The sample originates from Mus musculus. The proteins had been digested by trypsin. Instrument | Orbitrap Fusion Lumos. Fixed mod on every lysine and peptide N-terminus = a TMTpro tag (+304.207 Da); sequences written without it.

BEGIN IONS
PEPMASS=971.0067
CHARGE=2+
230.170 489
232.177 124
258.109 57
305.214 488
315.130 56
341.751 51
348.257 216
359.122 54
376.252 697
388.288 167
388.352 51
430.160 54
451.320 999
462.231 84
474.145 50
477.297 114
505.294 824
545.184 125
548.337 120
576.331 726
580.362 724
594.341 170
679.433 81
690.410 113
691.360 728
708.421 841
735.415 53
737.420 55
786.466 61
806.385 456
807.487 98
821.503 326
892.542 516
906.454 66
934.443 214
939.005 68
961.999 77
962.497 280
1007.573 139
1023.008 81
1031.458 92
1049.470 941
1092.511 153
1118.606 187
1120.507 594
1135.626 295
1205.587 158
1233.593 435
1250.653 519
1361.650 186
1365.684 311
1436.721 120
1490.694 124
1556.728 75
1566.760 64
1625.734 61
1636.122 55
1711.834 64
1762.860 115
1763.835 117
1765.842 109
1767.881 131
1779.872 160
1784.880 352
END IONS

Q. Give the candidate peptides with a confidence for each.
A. AEAN[+0.9840]DQDAIQEK - 0.99

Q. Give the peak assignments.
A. y1 = 451.320; y2 = 580.362; y3 = 708.421; y4 = 821.503; y5 = 892.542; y6 = 1007.573; y7 = 1135.626; y8 = 1250.653; y9 = 1365.684; y10 = 1436.721; b1 = 376.252; b2 = 505.294; b3 = 576.331; b4 = 691.360; b5 = 806.385; b6 = 934.443; b7 = 1049.470; b8 = 1120.507; b9 = 1233.593; b10 = 1361.650; b11 = 1490.694; y3-H2O = 690.410; y7-NH3 = 1118.606; b7-H2O = 1031.458; a1 = 348.257; a2 = 477.297; a3 = 548.337; a6 = 906.454; a8 = 1092.511; precursor-H2O++ = 961.999; precursor-NH3++ = 962.497; int(QE) = 258.109; int(QDA) = 315.130; int(N[+0.9840]DQ) = 359.122; int(AN[+0.9840]DQ) = 430.160; int(N[+0.9840]DQD) = 474.145; tag ion = 305.214